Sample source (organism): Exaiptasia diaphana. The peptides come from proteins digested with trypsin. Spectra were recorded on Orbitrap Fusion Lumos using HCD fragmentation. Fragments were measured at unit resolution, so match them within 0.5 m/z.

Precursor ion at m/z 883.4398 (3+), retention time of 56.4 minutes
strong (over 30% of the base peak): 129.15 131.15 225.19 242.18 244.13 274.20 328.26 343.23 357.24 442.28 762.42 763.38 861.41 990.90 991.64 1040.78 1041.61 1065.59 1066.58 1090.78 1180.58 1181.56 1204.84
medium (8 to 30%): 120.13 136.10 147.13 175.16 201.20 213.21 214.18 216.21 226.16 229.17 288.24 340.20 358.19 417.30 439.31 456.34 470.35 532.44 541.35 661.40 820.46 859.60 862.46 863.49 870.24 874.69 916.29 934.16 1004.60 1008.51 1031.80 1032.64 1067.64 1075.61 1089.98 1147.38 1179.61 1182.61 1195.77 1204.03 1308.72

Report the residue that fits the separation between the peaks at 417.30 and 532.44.
Spacing 115.14 -> aspartate (D), residue mass 115.03.

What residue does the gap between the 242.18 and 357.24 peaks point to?
Observed 115.06, residue mass 115.03, matched to aspartate (D).

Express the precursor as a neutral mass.
2647.298 Da. Working: subtract the proton mass 1.00728 from the m/z, then multiply by 3.

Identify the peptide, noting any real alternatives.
{"LQDLVVNEVDTNKDGFVTEDEIR": "99%"}

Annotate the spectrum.
175.16 (y(1) +R); 288.24 (y(2) +I); 417.30 (y(3) +E); 532.44 (y(4) +D); 661.40 (y(5) +E); 762.42 (y(6) +T); 861.41 (y(7) +V); 1008.51 (y(8) +F); 1065.59 (y(9) +G); 1180.58 (y(10) +D); 1308.72 (y(11) +K); 934.16 (y(16)++); 990.90 (y(17)++ +N); 1040.78 (y(18)++ +V); 1089.98 (y(19)++ +V); 1204.03 (y(21)++ +DL); 242.18 (b(2) +LQ); 357.24 (b(3) +D); 470.35 (b(4) +L); 456.34 (b(8)++); 225.19 (b(2)-NH3); 340.20 (b(3)-NH3); 120.13 (immonium F); 358.19 (b(3) M+1); 862.46 (y(7) M+1); 1066.58 (y(9) M+1); 1181.56 (y(10) M+1)

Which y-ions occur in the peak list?
y1, y2, y3, y4, y5, y6, y7, y8, y9, y10, y11, y16, y17, y18, y19 and y21.

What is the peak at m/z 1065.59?
It is y(9) at m/z 1065.59: the last 9 residues (GFVTEDEIR), charge 1+.

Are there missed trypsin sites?
Count: 1. Location: after K13.

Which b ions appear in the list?
b2, b3, b4 and b8.